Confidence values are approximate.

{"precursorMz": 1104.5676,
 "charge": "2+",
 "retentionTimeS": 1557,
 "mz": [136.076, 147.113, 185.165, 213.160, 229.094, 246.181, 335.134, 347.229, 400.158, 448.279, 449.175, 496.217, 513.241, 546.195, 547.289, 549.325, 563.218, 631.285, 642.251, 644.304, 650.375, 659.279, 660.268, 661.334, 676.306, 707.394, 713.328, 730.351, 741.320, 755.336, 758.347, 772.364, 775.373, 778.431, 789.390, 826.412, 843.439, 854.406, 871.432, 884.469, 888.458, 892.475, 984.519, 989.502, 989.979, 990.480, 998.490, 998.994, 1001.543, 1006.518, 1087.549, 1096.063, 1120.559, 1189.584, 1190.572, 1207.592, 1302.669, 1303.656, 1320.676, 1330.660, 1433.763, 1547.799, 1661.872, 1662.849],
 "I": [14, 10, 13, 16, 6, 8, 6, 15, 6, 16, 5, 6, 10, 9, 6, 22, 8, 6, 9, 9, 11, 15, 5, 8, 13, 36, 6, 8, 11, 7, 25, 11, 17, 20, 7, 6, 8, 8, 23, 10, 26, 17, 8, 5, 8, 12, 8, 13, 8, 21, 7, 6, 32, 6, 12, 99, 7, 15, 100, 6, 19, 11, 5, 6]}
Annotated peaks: y1 +K = 147.11, y2 +V = 246.18, y3 +T = 347.23, y4 +T = 448.28, y5 +T = 549.33, y6 +T = 650.38, y7 +G = 707.39, y8 +A = 778.43, y9 +N = 892.48, y10 +N = 1006.52, y11 +N = 1120.56, y12 +S = 1207.59, y13 +L = 1320.68, y14 +I = 1433.76, y15 +N = 1547.80, y19++ = 998.49, b2 +VL = 213.16, b5 +YGN = 547.29, b6 +N = 661.33, b7 +N = 775.37, b8 +I = 888.46, b9 +L = 1001.54, y12-H2O = 1189.58, y12-NH3 = 1190.57, y13-H2O = 1302.67, y13-NH3 = 1303.66, y19-NH3++ = 989.98, b6-NH3 = 644.30, b7-NH3 = 758.35, b8-NH3 = 871.43, b9-NH3 = 984.52, a2 = 185.17, precursor-NH3++ = 1096.06, NN internal = 229.09, YGN internal = 335.13, GNNN internal = 400.16, YGNN internal = 449.18, Imm-Y = 136.08, y19-NH3++ isotope = 990.48, y19++ isotope = 998.99
Interpretation: VLYGNNNILSNNNAGTTTTVK (99%)
PTMs: none | Calculated mass: 2207.1182 Da | Share of listed intensity explained: 79% | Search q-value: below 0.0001 | Source protein: Peptidase M16 domain protein (Celly_2535, F0RIK8) | Protein positions: 658-678 | Stretches of unproven order: V1-L2, Y3-N5

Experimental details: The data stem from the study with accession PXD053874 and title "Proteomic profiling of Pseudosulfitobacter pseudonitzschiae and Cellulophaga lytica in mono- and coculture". Organisms in this study: Cellulophaga lytica and Pseudosulfitobacter pseudonitzschiae. Protein cleavage by trypsin. The fragmentation method was HCD, and the measurements were made on Orbitrap Exploris 480.